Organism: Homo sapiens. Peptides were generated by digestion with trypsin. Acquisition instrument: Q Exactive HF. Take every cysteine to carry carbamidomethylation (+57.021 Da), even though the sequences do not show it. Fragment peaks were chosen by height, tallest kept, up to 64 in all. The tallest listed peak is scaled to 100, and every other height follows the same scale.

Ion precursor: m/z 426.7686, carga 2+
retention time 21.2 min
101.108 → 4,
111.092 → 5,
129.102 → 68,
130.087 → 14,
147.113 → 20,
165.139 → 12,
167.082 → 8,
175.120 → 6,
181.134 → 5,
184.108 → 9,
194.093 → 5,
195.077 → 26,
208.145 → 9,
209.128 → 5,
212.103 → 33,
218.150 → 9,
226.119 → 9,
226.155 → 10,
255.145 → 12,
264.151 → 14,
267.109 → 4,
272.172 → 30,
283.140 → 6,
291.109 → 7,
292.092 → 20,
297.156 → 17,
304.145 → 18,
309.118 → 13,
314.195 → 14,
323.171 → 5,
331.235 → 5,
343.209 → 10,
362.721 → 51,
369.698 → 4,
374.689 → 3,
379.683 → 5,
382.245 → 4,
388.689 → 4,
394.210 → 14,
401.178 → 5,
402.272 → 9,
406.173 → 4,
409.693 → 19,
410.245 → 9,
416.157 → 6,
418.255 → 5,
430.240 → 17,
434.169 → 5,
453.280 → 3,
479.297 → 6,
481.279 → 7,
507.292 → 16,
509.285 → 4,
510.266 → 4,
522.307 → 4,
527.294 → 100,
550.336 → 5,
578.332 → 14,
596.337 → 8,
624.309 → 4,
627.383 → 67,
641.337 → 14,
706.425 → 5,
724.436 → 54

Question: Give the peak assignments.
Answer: 147.113 y1 +K; 218.150 y2 +A; 331.235 y3 +L; 402.272 y4 +A; 627.383 y6 +PQ; 314.195 y6^2; 724.436 y7 +P; 362.721 y7^2; 226.155 b2 +KP; 522.307 b5 +PQA; 706.425 b7 +LA; 129.102 y1-H2O; 130.087 y1-NH3; 208.145 b2-H2O; 209.128 b2-NH3; 101.108 a1; 418.255 parent-NH3^2; 297.156 int. PQA; 323.171 int. PPQ; 394.210 int. PPQA; 481.279 int. PQALA; 507.292 int. PPQAL; 578.332 int. PPQALA

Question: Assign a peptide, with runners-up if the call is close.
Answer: KPPQALAK
Confidence in the match: 99%
Next best: none
Looks chimeric with: NPNPSAPR [z=2] - 175.120 y1; 212.103 b2; 272.172 y2; 343.209 y3; 430.240 y4; 527.294 y5; 641.337 y6